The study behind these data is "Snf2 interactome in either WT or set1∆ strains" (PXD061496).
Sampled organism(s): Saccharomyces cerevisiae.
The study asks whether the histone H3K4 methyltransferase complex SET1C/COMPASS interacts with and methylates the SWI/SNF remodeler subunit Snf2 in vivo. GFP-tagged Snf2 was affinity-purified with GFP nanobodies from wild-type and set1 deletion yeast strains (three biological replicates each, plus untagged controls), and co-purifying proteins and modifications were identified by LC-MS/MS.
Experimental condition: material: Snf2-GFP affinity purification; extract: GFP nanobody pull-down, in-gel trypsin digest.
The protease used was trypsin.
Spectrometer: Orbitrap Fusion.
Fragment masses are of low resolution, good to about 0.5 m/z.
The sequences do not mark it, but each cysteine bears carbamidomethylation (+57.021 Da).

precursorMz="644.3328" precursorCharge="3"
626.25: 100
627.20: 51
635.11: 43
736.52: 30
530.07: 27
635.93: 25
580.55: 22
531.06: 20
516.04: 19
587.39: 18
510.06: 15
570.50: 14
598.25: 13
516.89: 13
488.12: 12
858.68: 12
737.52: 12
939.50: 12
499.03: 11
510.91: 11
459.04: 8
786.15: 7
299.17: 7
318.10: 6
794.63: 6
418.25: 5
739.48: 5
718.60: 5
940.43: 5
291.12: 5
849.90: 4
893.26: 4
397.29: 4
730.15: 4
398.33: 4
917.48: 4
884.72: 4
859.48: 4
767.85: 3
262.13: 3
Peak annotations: {"y3 +HIK": 397.29, "y6 +PIE": 736.52, "y12 2+": 730.15, "y13 2+ +E": 794.63, "y13 3+": 530.07, "y14 2+ +K": 858.68, "b8": 939.50, "b13 2+": 767.85, "b15 2+ +HI": 893.26, "y6-H2O": 718.60, "y10 2+ or b10 2+": 598.25, "b8 M+1": 940.43}
Top candidate: SQKEEISDQKPIEHIK and a sodium ion in place of a proton (+21.982 Da), position not fixed by the fragments (90%)
Protein: SWI/SNF complex subunit SWI3 (SWI3, P32591) | Location: 639-654 | Protein's organism: Saccharomyces cerevisiae